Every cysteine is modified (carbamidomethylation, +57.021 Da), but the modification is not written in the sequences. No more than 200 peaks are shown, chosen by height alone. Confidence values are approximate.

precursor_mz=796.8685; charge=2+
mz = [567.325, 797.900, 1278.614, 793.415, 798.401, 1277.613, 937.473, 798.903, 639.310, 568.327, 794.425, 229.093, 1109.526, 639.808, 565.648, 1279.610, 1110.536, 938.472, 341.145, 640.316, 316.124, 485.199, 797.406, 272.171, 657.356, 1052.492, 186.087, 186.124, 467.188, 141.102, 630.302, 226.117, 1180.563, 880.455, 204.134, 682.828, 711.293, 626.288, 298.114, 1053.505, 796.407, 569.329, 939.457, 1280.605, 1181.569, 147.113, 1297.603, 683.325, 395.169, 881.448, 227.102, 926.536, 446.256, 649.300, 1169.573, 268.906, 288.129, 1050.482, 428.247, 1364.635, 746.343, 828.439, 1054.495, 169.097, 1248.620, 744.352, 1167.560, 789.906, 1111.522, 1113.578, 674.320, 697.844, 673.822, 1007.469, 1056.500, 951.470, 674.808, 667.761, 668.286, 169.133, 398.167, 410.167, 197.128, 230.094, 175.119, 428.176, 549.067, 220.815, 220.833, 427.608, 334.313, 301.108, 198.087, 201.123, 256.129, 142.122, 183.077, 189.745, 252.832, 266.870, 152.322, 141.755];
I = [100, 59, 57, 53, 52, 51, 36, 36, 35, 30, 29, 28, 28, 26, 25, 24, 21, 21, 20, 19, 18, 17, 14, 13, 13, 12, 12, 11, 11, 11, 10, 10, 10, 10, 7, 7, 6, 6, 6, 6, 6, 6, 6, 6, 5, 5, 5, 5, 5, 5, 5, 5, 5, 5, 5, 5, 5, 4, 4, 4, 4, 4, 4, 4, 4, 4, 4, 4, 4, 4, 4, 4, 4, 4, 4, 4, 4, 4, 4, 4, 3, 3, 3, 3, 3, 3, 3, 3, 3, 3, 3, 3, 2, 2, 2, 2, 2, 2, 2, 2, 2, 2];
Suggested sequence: [+43.0058]-GQSPAGDGSPEPPTPR
Confidence: very high
Other possibilities: none close
Monoisotopic mass: 1591.7227 Da | Precursor mass error: -0.1 ppm | Intensity explained: 63% | From protein: Nucleolar protein 6 (NOL6, Q9H6R4) | Position in protein: 281-296 | Protein's organism: Homo sapiens | Stretches of unproven order: G1-Q2, P10-E11, P12-T14
Assigned peaks: 567.325 (y5), 1278.614 (y13 iso1), 793.415 (y7), 1277.613 (y13), 937.473 (y9), 639.310 (y13^2), 568.327 (y5 iso1), 794.425 (y7 iso1), 229.093 (b2), 1109.526 (y11), 639.808 (y13^2 iso1), 1279.610 (y13 iso2), 1110.536 (y11 iso1), 938.472 (y9 iso1), 341.145 (internal-PAGD), 316.124 (b3), 485.199 (internal-PAGDGS), 272.171 (y2), 1052.492 (y10), 467.188 (b5-NH3), 141.102 (internal-PA-CO), 630.302 (y13-H2O^2), 226.117 (internal-PAG), 1180.563 (y12), 880.455 (y8), 682.828 (y14^2), 298.114 (b3-H2O), 569.329 (y5 iso2), 1280.605 (y13 iso3), 1181.569 (y12 iso1), 683.325 (y14^2 iso1), 395.169 (b4-H2O), 227.102 (internal-PE), 288.129 (a3), 1364.635 (y14), 169.097 (internal-PA), 674.320 (y14-NH3^2), 673.822 (y14-H2O^2), 398.167 (internal-PAGDG), 230.094 (b2 iso1), 175.119 (y1), 256.129 (internal-SPA)

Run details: Sample organism: Homo sapiens. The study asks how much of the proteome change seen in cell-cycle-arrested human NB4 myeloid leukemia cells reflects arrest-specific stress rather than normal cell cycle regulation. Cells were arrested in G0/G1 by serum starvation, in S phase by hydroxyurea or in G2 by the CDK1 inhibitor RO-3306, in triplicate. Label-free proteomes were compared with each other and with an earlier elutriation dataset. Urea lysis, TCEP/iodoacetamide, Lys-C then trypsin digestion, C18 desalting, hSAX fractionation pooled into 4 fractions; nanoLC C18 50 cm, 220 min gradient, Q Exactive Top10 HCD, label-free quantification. Sample details: strain: NB4; material: cells; medium: RPMI-1640; method: label-free nanoLC-MS/MS, Q Exactive, Top10 HCD. Digestion: trypsin. The spectra were recorded with HCD fragmentation.